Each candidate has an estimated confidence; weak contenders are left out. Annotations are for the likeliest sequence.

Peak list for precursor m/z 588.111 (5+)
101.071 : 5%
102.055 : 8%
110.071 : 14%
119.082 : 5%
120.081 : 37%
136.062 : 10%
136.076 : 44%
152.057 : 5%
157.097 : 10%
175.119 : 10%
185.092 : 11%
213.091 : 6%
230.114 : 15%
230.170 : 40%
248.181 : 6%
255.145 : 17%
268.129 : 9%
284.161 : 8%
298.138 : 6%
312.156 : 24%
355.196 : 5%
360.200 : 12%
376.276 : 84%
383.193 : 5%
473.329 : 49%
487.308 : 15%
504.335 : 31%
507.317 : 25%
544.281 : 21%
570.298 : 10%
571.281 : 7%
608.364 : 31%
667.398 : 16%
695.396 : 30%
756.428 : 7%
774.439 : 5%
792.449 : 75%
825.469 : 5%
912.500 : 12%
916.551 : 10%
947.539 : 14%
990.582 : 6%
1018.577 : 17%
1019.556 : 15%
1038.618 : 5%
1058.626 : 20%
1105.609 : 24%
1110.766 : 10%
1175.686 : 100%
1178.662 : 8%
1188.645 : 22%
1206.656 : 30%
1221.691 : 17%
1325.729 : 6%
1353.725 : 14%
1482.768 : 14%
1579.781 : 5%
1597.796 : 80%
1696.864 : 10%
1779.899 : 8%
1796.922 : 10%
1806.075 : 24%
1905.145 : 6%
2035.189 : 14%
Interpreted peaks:
m/z 376.276: y1+
m/z 504.335: y2+
m/z 667.398: y3+
m/z 825.469: y5+
m/z 912.500: y6+
m/z 947.539: b4+
m/z 1018.577: b5+
m/z 1105.609: b6+
m/z 1206.656: b7+
m/z 1353.725: b8+
m/z 1482.768: b9+
m/z 1597.796: b10+
m/z 1696.864: b11+
m/z 487.308: y2-NH3+
m/z 1188.645: b7-H2O+
m/z 1579.781: b10-H2O+
m/z 1779.899: b12-H2O+
m/z 990.582: a5+
m/z 1178.662: a7+
m/z 1325.729: a8+
m/z 101.071: imm(Q)
m/z 102.055: imm(E)
m/z 120.081: imm(F)
m/z 136.076: imm(Y)
m/z 230.170: intact tag
ID: [+229.1629]-MDK[+229.1629]NASTFEDVTQVSSAYQK[+229.1629]
Match confidence: near certain
Modified residues: a TMT 6/10/11-plex tag on the N-terminus, a TMT 6/10/11-plex tag on K3 and a TMT 6/10/11-plex tag on K20; Formula: C119[13C]12H209N28[15N]3O42S; Calculated monoisotopic mass: 2935.5206 Da; Share of listed intensity explained: 45%; Bonds covered: 13 of 19; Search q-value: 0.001; Protein's organism: Homo sapiens; Neutral mass: 2935.519 Da; Order not fixed by the main ion series: M1-N4, T12-V14, S16-A17

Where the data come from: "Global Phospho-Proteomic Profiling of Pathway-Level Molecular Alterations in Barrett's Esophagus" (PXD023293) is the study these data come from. Material from Homo sapiens was analysed. Recorded for this sample: material: esophageal biopsy; multiplexed: Barrett's esophagus, paired adjacent normal and non-Barrett's control biopsies. Protein cleavage by trypsin. Instrument = Q Exactive HF-X. Peaks come from MaxQuant's processed lists, in which most multiply charged fragments are given as 1+.